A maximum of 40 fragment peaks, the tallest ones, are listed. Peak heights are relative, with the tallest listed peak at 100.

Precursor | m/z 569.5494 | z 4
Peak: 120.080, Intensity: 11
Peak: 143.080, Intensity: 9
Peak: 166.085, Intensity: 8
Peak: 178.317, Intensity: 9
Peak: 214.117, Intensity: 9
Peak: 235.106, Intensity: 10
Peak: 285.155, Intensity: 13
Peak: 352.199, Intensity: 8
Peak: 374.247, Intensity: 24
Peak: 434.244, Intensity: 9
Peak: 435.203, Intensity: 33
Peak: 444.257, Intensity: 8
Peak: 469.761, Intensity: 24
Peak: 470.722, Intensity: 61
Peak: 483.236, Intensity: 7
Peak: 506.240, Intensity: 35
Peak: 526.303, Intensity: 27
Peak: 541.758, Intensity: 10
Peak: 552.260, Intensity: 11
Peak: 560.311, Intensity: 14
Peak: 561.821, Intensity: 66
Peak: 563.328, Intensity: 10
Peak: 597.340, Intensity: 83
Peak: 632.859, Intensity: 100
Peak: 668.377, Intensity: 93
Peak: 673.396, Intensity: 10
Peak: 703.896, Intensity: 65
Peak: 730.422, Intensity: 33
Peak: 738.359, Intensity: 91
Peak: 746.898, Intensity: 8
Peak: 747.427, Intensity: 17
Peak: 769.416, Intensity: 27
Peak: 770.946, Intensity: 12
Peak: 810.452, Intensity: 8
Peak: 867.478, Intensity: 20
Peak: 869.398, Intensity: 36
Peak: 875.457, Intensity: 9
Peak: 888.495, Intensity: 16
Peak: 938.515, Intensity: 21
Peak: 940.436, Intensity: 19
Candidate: THLMSPAMAAAAAIAGHLADARK
Conf.: confident, 99%
Modifications: none
Formula: C97H163N31O28S2
Calculated mass: 2274.1725 Da
Error: -1.8 ppm
Matched intensity: 86%
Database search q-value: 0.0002
Measured neutral mass: 2274.168 Da
Peak assignments:
Peak: 120.080, Intensity: 11 unknown
Peak: 143.080, Intensity: 9 internal AA
Peak: 166.085, Intensity: 8 unknown
Peak: 178.317, Intensity: 9 unknown
Peak: 214.117, Intensity: 9 internal AAA
Peak: 235.106, Intensity: 10 unknown
Peak: 285.155, Intensity: 13 internal AAAA
Peak: 352.199, Intensity: 8 b3
Peak: 374.247, Intensity: 24 y3
Peak: 434.244, Intensity: 9 y8++
Peak: 435.203, Intensity: 33 b8++
Peak: 444.257, Intensity: 8 unknown
Peak: 469.761, Intensity: 24 y9++
Peak: 470.722, Intensity: 61 b9++
Peak: 483.236, Intensity: 7 b4
Peak: 506.240, Intensity: 35 b10++
Peak: 526.303, Intensity: 27 y10++
Peak: 541.758, Intensity: 10 b11++
Peak: 552.260, Intensity: 11 b5-H2O
Peak: 560.311, Intensity: 14 y5
Peak: 561.821, Intensity: 66 y11++
Peak: 563.328, Intensity: 10 unknown
Peak: 597.340, Intensity: 83 y12++
Peak: 632.859, Intensity: 100 y13++
Peak: 668.377, Intensity: 93 y14++
Peak: 673.396, Intensity: 10 y6
Peak: 703.896, Intensity: 65 y15++
Peak: 730.422, Intensity: 33 unknown
Peak: 738.359, Intensity: 91 b7
Peak: 746.898, Intensity: 8 unknown
Peak: 747.427, Intensity: 17 unknown
Peak: 769.416, Intensity: 27 y16++
Peak: 770.946, Intensity: 12 unknown
Peak: 810.452, Intensity: 8 y7
Peak: 867.478, Intensity: 20 y8
Peak: 869.398, Intensity: 36 b8
Peak: 875.457, Intensity: 9 unknown
Peak: 888.495, Intensity: 16 unknown
Peak: 938.515, Intensity: 21 y9
Peak: 940.436, Intensity: 19 b9

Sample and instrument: Species listed for the study: Yarrowia lipolytica and Rhodotorula toruloides. Sample details: strain: IFO0880; material: cells; method: label-free data-dependent acquisition, Orbitrap Fusion Lumos. Protein cleavage by trypsin. Method used for fragmentation: HCD.